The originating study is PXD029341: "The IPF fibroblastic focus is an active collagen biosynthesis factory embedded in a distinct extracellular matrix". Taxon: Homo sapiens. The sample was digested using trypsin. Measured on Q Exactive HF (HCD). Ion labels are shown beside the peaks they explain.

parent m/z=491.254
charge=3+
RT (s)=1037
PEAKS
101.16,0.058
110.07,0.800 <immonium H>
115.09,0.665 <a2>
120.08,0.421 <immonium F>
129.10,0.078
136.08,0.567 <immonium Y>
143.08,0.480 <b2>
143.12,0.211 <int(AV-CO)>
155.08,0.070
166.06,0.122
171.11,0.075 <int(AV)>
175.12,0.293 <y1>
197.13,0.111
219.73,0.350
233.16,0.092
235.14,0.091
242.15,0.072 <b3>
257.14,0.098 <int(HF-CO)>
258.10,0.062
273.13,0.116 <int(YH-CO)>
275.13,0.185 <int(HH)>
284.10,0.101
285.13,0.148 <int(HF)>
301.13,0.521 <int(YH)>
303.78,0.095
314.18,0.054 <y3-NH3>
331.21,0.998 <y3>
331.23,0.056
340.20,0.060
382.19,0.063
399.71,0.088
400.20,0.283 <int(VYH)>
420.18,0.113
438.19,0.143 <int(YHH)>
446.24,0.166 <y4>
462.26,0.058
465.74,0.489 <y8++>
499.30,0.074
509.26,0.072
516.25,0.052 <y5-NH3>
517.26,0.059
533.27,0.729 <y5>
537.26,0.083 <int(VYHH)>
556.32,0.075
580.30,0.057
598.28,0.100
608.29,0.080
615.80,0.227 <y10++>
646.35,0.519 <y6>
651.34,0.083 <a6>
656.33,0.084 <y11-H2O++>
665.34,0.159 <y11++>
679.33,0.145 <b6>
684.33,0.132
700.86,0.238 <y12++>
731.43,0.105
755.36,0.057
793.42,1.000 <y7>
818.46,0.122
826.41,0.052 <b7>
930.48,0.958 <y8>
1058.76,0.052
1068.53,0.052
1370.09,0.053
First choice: AAVYHHFISDGVR - almost certain
Mods: none
Formula: C67H98N20O18
Intensity explained: 80%
Bonds covered: 10 of 12
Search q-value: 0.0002
Protein match: Complement C3 (C3, P01024)
Location: 914-926
Precursor neutral mass: 1470.740 Da